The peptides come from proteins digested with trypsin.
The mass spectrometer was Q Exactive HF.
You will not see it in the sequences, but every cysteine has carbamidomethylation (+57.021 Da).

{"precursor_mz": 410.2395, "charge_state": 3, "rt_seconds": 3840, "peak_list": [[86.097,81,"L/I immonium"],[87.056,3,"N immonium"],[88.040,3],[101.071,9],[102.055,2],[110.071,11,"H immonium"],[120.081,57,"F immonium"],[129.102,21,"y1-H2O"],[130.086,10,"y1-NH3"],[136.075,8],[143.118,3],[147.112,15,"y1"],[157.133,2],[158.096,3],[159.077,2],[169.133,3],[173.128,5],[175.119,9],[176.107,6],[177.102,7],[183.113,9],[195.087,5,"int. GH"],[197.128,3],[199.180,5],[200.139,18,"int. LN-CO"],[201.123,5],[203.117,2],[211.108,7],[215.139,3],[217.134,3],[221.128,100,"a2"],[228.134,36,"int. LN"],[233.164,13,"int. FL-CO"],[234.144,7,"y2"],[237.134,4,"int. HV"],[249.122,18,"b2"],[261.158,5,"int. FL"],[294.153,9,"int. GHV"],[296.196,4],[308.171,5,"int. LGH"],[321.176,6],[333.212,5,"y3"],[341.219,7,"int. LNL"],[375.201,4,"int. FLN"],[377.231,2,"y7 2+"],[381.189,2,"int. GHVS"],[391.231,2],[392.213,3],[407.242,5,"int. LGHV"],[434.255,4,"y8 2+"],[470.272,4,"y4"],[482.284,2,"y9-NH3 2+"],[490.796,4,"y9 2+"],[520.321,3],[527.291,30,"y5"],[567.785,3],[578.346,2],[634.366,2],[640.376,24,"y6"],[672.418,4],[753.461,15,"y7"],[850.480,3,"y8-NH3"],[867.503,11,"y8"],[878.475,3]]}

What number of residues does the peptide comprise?
11 amino acid residues.

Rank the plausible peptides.
TFLNLLGHVSK (prob. 0.99)

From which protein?
ATPase V1 complex subunit H C-terminal domain-containing protein (100121857, A0A7M7HED7), residues 84 to 94.